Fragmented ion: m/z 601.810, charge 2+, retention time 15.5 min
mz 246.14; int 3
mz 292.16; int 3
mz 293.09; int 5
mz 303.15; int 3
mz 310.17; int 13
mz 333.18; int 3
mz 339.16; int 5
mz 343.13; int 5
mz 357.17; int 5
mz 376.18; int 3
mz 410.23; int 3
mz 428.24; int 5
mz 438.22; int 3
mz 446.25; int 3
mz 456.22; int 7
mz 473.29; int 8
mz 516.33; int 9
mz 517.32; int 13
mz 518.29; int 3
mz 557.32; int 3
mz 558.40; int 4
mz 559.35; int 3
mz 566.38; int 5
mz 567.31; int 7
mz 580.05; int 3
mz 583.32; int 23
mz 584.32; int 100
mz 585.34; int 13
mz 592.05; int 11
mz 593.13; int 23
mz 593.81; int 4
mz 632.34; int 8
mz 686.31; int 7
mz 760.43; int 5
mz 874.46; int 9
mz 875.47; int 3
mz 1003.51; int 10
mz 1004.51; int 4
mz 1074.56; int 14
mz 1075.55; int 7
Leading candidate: KAENQDALSAR
Probability correct: 99%
Mods: none | Chemical formula: C48H83N17O19 | Theoretical neutral mass: 1201.6051 Da | Share of listed intensity explained: 33% | Cleavages seen: 9 of 10 | Taxon: Butyrivibrio fibrisolvens | Precursor neutral mass: 1201.605 Da | Residues whose order the peaks leave open: A10-R11
Peak identities: {"246.14": "y2", "333.18": "y3", "446.25": "y4", "517.32": "y5", "632.34": "y6", "760.43": "y7", "874.46": "y8", "1003.51": "y9", "1074.56": "y10", "686.31": "b6", "428.24": "y4-H2O", "593.13": "precursor-H2O++", "518.29": "y5 iso1", "875.47": "y8 iso1", "1004.51": "y9 iso1", "1075.55": "y10 iso1"}

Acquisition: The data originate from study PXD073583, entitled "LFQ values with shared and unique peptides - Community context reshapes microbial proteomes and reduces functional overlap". Sample details: medium: YCFA medium. The peptides result from digestion with trypsin. Fragmentation: CID. MS2 resolution: low (0.5 m/z tolerance).